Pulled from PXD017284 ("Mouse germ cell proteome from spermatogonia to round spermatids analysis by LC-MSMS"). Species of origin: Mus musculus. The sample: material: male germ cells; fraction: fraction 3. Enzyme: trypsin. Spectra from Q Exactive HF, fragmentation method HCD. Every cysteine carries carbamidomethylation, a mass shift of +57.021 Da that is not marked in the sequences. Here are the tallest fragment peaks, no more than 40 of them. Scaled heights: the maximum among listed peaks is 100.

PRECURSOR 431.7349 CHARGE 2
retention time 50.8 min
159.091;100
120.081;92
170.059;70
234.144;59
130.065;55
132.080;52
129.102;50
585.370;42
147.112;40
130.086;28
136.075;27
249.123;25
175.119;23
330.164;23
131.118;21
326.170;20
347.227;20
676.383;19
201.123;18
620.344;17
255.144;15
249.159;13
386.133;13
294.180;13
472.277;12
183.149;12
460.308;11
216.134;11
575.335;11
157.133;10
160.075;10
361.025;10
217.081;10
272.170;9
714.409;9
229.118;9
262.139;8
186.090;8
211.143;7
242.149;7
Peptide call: WTDLLSK
Confidence in the match: 99%
Alternative assignments: -
Modifications: none | Calculated monoisotopic mass: 861.4596 Da | Precursor error: -5.1 ppm | Matched intensity: 37% | Protein: Microtubule-actin cross-linking factor 1, isoforms 6/7 (Macf1, Q69ZZ9) | Position in protein: 1247-1253 | Taxon: Mus musculus | Measured neutral mass: 861.455 Da | Order taken from the database: none
Identified fragments:
| m/z | ion |
|---|---|
| 147.11 | y1 |
| 234.14 | y2 |
| 347.23 | y3 |
| 460.31 | y4 |
| 575.34 | y5 |
| 676.38 | y6 |
| 129.10 | y1-H2O |
| 130.09 | y1-NH3 |
| 216.13 | y2-H2O |
| 330.16 | internal-TDL |
| 159.09 | Imm-W |